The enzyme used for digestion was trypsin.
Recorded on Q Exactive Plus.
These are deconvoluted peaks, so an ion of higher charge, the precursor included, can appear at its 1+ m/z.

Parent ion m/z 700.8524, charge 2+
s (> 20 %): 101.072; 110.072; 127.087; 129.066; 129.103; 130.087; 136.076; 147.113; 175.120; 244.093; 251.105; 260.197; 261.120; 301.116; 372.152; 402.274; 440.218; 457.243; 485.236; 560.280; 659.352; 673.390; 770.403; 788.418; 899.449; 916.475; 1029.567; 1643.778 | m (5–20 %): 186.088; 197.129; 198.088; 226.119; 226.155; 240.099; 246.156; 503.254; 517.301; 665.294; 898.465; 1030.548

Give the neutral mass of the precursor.
With 1.00728 as the proton mass, (m/z − 1.00728) × 2 = 1399.690 Da.

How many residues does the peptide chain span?
Its length is 14 residues.

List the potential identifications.
AGDQIQS(fo)GVDAAIK 90%

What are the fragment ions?
101.072 [a2], 129.066 [b2], 129.103 [y1-H2O], 130.087 [y1-NH3], 147.113 [y1], 244.093 [b3], 260.197 [y2], 301.116 [internal GDQ], 372.152 [b4], 402.274 [y4], 457.243 [a5], 485.236 [b5], 517.301 [y5], 673.390 [y7], 770.403 [y8-H2O], 788.418 [y8], 898.465 [y9-H2O], 899.449 [y9-NH3], 916.475 [y9], 1029.567 [y10]

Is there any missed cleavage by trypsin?
There are none.

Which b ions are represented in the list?
b2, b3, b4 and b5.

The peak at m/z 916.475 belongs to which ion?
mz=916.475; ion=y9; description=the last 9 residues (QSGVDAAIK), charge 1+

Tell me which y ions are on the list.
y1, y2, y4, y5, y7, y8, y9 and y10.